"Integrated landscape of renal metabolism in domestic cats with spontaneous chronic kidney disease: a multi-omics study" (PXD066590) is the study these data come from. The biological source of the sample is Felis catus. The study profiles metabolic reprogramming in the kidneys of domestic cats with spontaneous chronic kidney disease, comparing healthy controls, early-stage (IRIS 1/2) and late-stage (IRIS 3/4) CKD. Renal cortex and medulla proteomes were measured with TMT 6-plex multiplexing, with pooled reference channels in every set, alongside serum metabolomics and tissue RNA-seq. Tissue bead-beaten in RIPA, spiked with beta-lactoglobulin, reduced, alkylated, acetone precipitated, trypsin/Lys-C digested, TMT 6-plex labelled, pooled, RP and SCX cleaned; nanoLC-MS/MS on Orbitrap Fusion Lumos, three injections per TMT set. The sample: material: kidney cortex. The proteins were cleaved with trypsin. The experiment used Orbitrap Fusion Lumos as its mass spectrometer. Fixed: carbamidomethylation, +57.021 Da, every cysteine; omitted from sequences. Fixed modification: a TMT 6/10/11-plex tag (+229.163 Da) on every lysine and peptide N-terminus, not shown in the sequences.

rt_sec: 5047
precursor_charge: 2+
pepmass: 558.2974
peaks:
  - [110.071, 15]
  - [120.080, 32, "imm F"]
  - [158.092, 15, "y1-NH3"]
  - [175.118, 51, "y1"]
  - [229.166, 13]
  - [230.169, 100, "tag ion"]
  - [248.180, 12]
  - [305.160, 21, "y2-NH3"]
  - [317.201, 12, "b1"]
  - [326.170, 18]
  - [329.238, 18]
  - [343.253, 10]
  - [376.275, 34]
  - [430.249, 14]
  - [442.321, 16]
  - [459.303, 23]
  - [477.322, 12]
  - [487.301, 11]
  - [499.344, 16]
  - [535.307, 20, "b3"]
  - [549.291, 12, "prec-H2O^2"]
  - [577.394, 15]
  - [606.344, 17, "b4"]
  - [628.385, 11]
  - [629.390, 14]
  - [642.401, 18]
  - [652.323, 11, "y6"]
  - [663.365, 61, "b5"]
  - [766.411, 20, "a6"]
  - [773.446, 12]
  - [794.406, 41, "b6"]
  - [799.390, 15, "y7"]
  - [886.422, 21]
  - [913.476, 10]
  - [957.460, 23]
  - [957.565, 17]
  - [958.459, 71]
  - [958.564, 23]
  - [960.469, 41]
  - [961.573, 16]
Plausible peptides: {"SFAAGMFR": "99%"}
Formula: C48[13C]4H79N12[15N]O12S | Theoretical neutral mass: 1114.5796 Da | Mass error: +0.5 ppm | Matched intensity: 46% | Cleavages seen: 7 of 7 | Neutral mass: 1114.580 Da | Order taken from the database: none